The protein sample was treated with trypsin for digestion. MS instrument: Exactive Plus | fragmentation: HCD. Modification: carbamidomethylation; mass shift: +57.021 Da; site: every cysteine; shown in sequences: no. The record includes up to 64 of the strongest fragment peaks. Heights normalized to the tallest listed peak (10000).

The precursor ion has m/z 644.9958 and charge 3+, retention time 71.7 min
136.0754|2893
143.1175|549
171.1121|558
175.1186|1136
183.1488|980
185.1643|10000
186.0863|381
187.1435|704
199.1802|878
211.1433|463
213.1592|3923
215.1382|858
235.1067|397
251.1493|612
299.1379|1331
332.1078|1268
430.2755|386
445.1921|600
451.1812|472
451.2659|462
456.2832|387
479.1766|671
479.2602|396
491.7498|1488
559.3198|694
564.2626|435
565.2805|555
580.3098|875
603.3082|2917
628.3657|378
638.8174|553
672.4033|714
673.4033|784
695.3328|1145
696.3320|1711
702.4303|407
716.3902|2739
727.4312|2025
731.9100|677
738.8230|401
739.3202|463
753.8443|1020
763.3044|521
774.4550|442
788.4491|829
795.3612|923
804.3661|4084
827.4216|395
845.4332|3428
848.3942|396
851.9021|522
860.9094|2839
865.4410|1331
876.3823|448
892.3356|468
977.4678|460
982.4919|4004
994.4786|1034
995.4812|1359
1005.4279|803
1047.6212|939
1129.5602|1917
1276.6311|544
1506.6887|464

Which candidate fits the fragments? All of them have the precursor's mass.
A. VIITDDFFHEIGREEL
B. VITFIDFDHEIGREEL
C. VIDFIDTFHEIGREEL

VIITDDFFHEIGREEL (A).

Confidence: 0.99
Fragment matches:
603.31: y5
716.39: y6 +I
845.43: y7 +E
982.49: y8 +H
491.75: y8²⁺
1129.56: y9 +F
565.28: y9²⁺
1276.63: y10 +F
638.82: y10²⁺
696.33: y11²⁺ +D
1506.69: y12 +D
753.84: y12²⁺
804.37: y13²⁺ +T
860.91: y14²⁺ +I
213.16: b2 +VI
827.42: y7-H2O
795.36: y13-H2O²⁺
851.90: y14-H2O²⁺
185.16: a2
143.12: int. IG-CO
171.11: int. IG
187.14: int. IT-CO
215.14: int. IT
332.11: int. TDD
445.19: int. ITDD
479.18: int. TDDF
Another precursor seems to contribute: SAIKIDVPIEGLDEYLR (3+, m/z 644.35): y1 175.12, y3 451.27, y4 580.31, b6 628.37, y5 695.33, b7 727.43, y7 865.44, y8 994.48